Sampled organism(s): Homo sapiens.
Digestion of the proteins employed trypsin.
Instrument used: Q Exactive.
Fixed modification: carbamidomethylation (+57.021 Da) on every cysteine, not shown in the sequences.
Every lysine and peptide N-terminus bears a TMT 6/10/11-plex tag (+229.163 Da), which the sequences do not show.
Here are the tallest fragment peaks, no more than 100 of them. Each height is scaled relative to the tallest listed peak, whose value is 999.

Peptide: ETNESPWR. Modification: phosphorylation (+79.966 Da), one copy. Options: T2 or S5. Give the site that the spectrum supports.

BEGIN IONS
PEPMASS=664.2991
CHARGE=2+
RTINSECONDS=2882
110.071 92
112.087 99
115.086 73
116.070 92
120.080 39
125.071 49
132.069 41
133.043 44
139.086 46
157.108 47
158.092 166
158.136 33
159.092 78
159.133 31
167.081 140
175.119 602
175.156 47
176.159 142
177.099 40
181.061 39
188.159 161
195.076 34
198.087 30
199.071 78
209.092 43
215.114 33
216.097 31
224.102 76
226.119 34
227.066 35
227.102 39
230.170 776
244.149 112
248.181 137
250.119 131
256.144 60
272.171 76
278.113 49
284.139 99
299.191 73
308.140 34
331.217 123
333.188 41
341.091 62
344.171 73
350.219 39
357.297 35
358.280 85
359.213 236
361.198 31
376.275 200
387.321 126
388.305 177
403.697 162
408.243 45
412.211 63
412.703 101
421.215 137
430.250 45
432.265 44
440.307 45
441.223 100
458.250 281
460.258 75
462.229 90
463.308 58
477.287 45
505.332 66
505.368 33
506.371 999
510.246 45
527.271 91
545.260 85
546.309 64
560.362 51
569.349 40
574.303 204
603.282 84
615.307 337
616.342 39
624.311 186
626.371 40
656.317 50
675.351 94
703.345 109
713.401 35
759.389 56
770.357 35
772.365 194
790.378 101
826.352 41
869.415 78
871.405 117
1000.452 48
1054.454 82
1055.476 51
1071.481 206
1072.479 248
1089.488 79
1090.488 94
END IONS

The modification is on S5: ETNES(+79.97)PWR. Take b2 at 460.258, b3 at 574.303 and b4 at 703.345: this evidence fits S5 and not T2.

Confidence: 0.99
Annotated peaks:
112.087  immonium R-NH3
157.108  y1-H2O
158.092  y1-NH3
159.092  immonium W
175.119  y1
230.170  cleaved tag
331.217  a1
344.171  y2-NH3
359.213  b1
361.198  y2
432.265  a2
441.223  y3-NH3
458.250  y3
460.258  b2
527.271  y4-H3PO4
546.309  a3
574.303  b3
615.307  parent-H3PO4 2+
656.317  y5-H3PO4
675.351  a4
703.345  b4
770.357  y6-H3PO4
772.365  b5-H3PO4
869.415  b6-H3PO4
871.405  y7-H3PO4